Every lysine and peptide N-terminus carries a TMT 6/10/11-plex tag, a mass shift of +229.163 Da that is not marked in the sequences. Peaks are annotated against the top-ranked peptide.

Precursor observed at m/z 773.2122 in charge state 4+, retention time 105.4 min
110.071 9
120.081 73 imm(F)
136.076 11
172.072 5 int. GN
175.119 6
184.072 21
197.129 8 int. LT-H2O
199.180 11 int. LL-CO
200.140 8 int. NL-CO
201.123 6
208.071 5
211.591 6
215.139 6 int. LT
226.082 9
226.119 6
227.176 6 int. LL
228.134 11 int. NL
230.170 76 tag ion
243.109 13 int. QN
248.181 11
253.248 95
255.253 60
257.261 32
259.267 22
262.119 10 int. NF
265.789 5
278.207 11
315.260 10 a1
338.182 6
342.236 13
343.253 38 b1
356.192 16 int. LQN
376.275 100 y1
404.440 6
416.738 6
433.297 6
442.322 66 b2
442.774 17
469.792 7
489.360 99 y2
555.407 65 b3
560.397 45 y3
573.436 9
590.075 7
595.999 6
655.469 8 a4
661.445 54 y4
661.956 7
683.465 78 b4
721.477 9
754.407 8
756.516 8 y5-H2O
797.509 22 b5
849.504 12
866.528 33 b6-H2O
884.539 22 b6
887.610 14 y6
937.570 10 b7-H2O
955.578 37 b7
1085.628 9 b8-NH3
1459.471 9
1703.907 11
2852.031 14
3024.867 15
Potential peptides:
* IVLQNSAFSGNFNLQNLLILTAIK (0.99)
Modified residues: only the fixed ones
Calculated monoisotopic mass: 3088.8054 Da
Error: +4.6 ppm
Share of listed intensity explained: 67%
Bond coverage: 12 of 23

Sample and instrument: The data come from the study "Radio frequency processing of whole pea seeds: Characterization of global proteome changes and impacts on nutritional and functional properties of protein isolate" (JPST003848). Species sampled: Lathyrus oleraceus subsp. oleraceus. Digested with trypsin. Instrument of acquisition: Q Exactive.